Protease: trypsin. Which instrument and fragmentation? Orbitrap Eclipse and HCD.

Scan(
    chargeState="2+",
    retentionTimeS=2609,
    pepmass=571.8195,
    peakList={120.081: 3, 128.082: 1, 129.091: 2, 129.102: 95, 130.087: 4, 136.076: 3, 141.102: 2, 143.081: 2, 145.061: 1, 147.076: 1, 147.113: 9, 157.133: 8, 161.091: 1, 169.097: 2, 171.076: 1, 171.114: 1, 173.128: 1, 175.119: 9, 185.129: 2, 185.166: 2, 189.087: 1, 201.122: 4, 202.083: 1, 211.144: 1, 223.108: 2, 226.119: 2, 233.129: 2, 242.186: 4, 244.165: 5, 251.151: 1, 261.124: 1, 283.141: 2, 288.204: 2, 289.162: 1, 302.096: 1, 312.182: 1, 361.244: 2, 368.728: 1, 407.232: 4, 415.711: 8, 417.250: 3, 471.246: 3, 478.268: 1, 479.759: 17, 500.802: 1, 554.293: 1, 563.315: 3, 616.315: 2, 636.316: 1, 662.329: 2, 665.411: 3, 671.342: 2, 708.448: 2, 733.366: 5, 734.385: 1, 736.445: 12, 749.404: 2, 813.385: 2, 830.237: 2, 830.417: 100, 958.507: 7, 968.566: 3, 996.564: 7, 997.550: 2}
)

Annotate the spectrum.
141.102 [int. PA-CO]; 157.133 [a2]; 169.097 [int. PA]; 175.119 [y1]; 185.129 [b2]; 242.186 [int. LK]; 283.141 [int. PAN]; 415.711 [y7^2+]; 417.250 [y3]; 471.246 [y8-NH3^2+]; 479.759 [y8^2+]; 563.315 [parent-NH3^2+]; 662.329 [y5]; 733.366 [y6]; 813.385 [y7-NH3]; 830.417 [y7]; 958.507 [y8]

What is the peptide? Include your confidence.
ALKPANMLER
Certainty: 0.99

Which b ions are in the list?
b2.

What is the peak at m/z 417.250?
At m/z 417.250 the ion is y3, which denotes the last 3 residues (LER), charge 1+.

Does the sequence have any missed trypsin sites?
There are none.

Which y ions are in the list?
y1, y3, y5, y6, y7 and y8.